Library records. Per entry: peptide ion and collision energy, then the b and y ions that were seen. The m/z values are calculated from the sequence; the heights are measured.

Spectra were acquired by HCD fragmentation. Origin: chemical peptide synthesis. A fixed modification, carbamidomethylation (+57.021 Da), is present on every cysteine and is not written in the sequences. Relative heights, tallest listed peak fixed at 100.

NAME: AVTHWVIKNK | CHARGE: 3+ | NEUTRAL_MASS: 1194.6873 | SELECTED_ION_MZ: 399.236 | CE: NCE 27
       mz Abundance annotation
=============================
  924.541      1.17        y7
  807.451      0.72        b7
  787.482     34.84        y6
  694.367      2.70        b6
  601.403     12.20        y5
  595.299      2.45        b5
  562.832     23.94     y9 2+
  513.298    100.00     y8 2+
  502.335     12.46        y4
  468.277      0.21     b8 2+
  462.774     25.22     y7 2+
  409.219      1.06        b4
  394.245      2.19     y6 2+
  389.251     10.54        y3
  301.205      0.23     y5 2+
  298.153      0.12     b5 2+
  272.160      0.70        b3
  261.156     12.43        y2
  251.671      1.56     y4 2+
  171.113     14.89        b2
  147.113      4.33        y1

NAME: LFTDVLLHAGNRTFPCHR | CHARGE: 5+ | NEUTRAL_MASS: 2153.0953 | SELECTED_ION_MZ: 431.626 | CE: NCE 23
       mz Abundance annotation
=============================
  839.441      0.87    y14 2+
  789.907      9.08    y13 2+
  733.365     19.09    y12 2+
  716.330      0.54        y5
  689.387      0.62        b6
  676.823     31.01    y11 2+
  631.988     36.69    y16 3+
  608.294     28.59    y10 2+
  598.306    100.00    y15 3+
  576.303      1.75        b5
  572.775     10.78     y9 2+
  569.261      3.56        y4
  559.963     74.17    y14 3+
  544.264      0.56     y8 2+
  529.288      0.71    b14 3+
  526.941     37.21    y13 3+
  489.246     22.25    y12 3+
  477.234      2.11        b4
  451.551     31.15    y11 3+
  405.865      2.01    y10 3+
  362.207      0.62        b3
  312.178      1.64        y2
  285.134      0.77     y4 2+
  261.160     13.79        b2
  175.119      4.61        y1

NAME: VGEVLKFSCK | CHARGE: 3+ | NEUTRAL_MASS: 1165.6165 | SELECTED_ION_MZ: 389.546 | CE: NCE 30
       mz Abundance annotation
=============================
  881.491     26.27        y7
  782.423     71.68        y6
  669.339     85.35        y5
  541.244    100.00        y4
  534.281     96.39     y9 2+
  505.771      8.48     y8 2+
  441.249     33.74     y7 2+
  394.175     46.02        y3
  391.715     17.36     y6 2+
  385.208      2.03        b4
  335.173     13.21     y5 2+
  307.143     29.98        y2
  286.140     77.20        b3
  271.126      0.78     y4 2+
  157.097     12.11        b2
  147.113     21.35        y1

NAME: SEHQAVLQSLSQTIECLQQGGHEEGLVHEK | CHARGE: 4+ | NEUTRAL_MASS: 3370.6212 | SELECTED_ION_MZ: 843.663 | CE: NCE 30
       mz Abundance annotation
=============================
 1140.040     22.49    y20 2+
 1032.494     45.00    y18 2+
  981.971     46.83    y17 2+
  980.480     60.06        b9
  925.429     88.38    y16 2+
  916.428     26.95    b25 3+
  893.448     57.52        b8
  860.907     61.87    y15 2+
  811.431     22.06        y7
  780.892     24.30    y14 2+
  765.389     82.13        b7
  724.350     19.42    y13 2+
  705.355     19.07    b13 2+
  682.388     23.55        y6
  652.305    100.00        b6
  553.237     52.83        b5
  512.283     17.27        y4
  490.743     15.43     b9 2+
  413.214     93.46        y3
  354.141     15.38        b3
  228.134     18.12     y6 3+
  147.113     46.41        y1

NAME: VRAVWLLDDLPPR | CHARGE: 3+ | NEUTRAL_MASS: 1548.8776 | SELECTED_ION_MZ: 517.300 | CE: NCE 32
       mz Abundance annotation
=============================
 1068.584     26.78        b9
  838.530      3.92        b7
  825.446     25.32        y7
  725.446    100.00        b6
  712.362     73.97        y6
  612.362     59.33        b5
  597.336     30.05        y5
  482.309     69.43        y4
  426.282     16.46        b4
  369.224     96.58        y3
  363.227      8.61     b6 2+
  306.684      8.05     b5 2+
  272.172     11.19        y2
  241.658      2.60     y4 2+
  185.116      3.72     y3 2+
  175.119     32.52        y1

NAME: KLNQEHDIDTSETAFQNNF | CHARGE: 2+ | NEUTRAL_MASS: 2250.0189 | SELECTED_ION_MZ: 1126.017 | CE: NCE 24
       mz Abundance annotation
=============================
 1857.861     11.73       b16
 1729.803     44.24       b15
 1638.703      8.14       y14
 1582.734     50.44       b14
 1511.697     31.57       b13
 1410.650     40.62       b12
 1386.617      6.92       y12
 1281.607      8.69       b11
 1273.533     10.26       y11
 1194.575     23.73       b10
 1158.506     24.43       y10
 1093.527     55.37        b9
 1057.458     10.65        y9
 1043.477    100.00    b18 2+
 1005.427      5.83    y17 2+
  986.456     76.22    b17 2+
  978.500     52.25        b8
  970.427      7.84        y8
  929.434     71.78    b16 2+
  865.416     69.68        b7
  865.405     69.68    b15 2+
  841.384     27.20        y7
  791.871     31.71    b14 2+
  756.352     11.48    b13 2+
  750.389     26.61        b6
  740.336     21.02        y6
  669.299     52.10        y5
  613.330     15.22        b5
  522.231     54.35        y4
  484.288      5.51        b4
  394.172     33.13        y3
  280.129      5.77        y2

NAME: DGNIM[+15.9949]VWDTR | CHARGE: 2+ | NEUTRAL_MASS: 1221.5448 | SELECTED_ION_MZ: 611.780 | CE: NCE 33
       mz Abundance annotation
=============================
 1050.504      1.32        y8
  936.461     14.06        y7
  832.366      0.70        b7
  823.377     63.62        y6
  676.341     71.00        y5
  646.286      3.54        b6
  577.273     62.89        y4
  547.218      9.35        b5
  468.734      5.01     y7 2+
  412.192      3.42     y6 2+
  400.183     12.00        b4
  391.194     26.20        y3
  287.099     67.14        b3
  276.167    100.00        y2
  175.119      9.94        y1
  173.056     16.21        b2

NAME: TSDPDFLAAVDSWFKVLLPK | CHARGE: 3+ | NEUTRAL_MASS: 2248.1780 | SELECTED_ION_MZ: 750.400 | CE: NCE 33
       mz Abundance annotation
=============================
 1586.930      1.59       y14
 1473.846      8.68       y13
 1402.809     10.16       y12
 1331.772      6.81       y11
 1232.704     18.41       y10
 1030.645      4.09        y8
  973.543     10.16    y17 2+
  925.017      4.79    y16 2+
  867.503      9.89    y15 2+
  844.565     12.35        y7
  793.969      9.91    y14 2+
  737.427     24.38    y13 2+
  701.908     11.48    y12 2+
  697.497      9.48        y6
  666.390      4.34    y11 2+
  663.262      4.15        b6
  616.856      2.58    y10 2+
  569.402      5.44        y5
  559.342      6.68     y9 2+
  515.826      1.75     y8 2+
  470.334      7.37        y4
  422.786      1.90     y7 2+
  357.250     16.09        y3
  304.114     19.76        b3
  244.166    100.00        y2
  189.087     23.88        b2
  147.113     12.07        y1

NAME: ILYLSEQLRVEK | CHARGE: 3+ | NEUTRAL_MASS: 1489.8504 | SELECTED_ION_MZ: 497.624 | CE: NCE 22
       mz Abundance annotation
=============================
 1101.626      0.08        y9
  988.542      1.02        y8
  901.510      0.13        y7
  772.468      0.25        y6
  689.390     19.58    y11 2+
  644.409      0.21        y5
  632.848    100.00    y10 2+
  590.355      0.06        b5
  551.317     10.89     y9 2+
  531.325      0.24        y4
  503.323      0.31        b4
  494.775      7.07     y8 2+
  451.259      0.64     y7 2+
  390.239      1.81        b3
  386.737      0.21     y6 2+
  375.224      0.15        y3
  276.155      0.18        y2
  227.175     14.76        b2
  147.113      0.58        y1

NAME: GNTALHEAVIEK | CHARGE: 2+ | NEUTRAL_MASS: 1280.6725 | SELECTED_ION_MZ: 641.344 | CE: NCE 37
       mz Abundance annotation
=============================
 1135.574      6.37       b11
 1110.615      6.21       y10
 1009.568     19.15        y9
 1006.532     20.72       b10
  938.531     31.64        y8
  893.448    100.00        b9
  825.446     80.47        y7
  794.379     94.43        b8
  723.342     52.93        b7
  688.388     48.95        y6
  612.833      2.54    y11 2+
  594.299     38.40        b6
  559.345     42.82        y5
  555.811     14.55    y10 2+
  505.287     12.74     y9 2+
  488.308     23.12        y4
  469.769     11.47     y8 2+
  457.241      9.75        b5
  413.227     48.80     y7 2+
  389.239     46.97        y3
  344.156     32.79        b4
  276.155     71.00        y2
  273.119     70.26        b3
  172.072     62.01        b2
  147.113     98.44        y1

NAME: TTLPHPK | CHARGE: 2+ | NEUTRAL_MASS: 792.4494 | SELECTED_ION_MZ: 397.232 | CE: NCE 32
       mz Abundance annotation
=============================
  692.409     22.11        y6
  591.361     35.82        y5
  478.277     61.82        y4
  381.224     27.10        y3
  244.166    100.00        y2
  203.103     39.65        b2
  147.113     38.87        y1